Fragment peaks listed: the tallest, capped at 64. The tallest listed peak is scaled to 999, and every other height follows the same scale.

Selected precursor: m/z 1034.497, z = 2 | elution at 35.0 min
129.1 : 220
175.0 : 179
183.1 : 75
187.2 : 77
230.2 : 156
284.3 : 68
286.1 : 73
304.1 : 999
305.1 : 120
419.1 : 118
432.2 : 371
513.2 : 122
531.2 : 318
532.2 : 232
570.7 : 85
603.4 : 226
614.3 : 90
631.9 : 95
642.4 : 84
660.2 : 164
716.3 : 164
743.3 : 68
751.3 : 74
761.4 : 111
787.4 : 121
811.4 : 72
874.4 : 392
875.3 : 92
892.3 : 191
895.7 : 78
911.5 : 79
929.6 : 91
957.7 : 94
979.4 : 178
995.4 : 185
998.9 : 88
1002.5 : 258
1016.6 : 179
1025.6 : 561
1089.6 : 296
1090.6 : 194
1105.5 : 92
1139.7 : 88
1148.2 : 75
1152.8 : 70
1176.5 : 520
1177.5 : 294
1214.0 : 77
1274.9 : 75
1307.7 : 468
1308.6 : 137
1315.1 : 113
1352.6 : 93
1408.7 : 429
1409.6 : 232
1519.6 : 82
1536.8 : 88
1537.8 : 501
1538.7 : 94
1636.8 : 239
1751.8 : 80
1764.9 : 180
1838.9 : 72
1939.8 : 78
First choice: KTSDVETMSSQSALALDER
Estimated confidence: very strong
Close rivals: none
Modifications: none; Calculated mass: 2066.9790 Da; Intensity explained: 74%; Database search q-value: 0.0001; Stretches of unproven order: none
Fragment matches: 175.0 y1 +R, 304.1 y2 +E, 419.1 y3 +D, 603.4 y5 +AL, 716.3 y6 +L, 787.4 y7 +A, 874.4 y8 +S, 1002.5 y9 +Q, 1089.6 y10 +S, 1176.5 y11 +S, 1307.7 y12 +M, 1408.7 y13 +T, 1537.8 y14 +E, 1636.8 y15 +V, 1751.8 y16 +D, 1838.9 y17 +S, 1939.8 y18 +T, 230.2 b2 +KT, 432.2 b4 +SD, 531.2 b5 +V, 660.2 b6 +E, 761.4 b7 +T, 892.3 b8 +M, 979.4 b9 +S, 1352.6 b13, 1536.8 b15 +LA, 1764.9 b17 +LD, 286.1 y2-18, 513.2 b5-18, 642.4 b6-18, 743.3 b7-18, 1519.6 b15-17 or y14-18, 1025.6 p-18(2+), 1090.6 y10 isotope, 1308.6 y12 isotope, 1409.6 y13 isotope, 1538.7 y14 isotope

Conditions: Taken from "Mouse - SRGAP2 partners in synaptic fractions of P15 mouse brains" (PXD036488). Organism: Mus musculus. Sample details: strain: Swiss; material: brain synaptic membrane fraction; time: postnatal day 15; extract: co-immunoprecipitation, on-bead tryptic digest. Cleavage enzyme: trypsin. The measurements used Orbitrap Fusion as the mass spectrometer and HCD for fragmentation. Fragment tolerance: 0.5 m/z.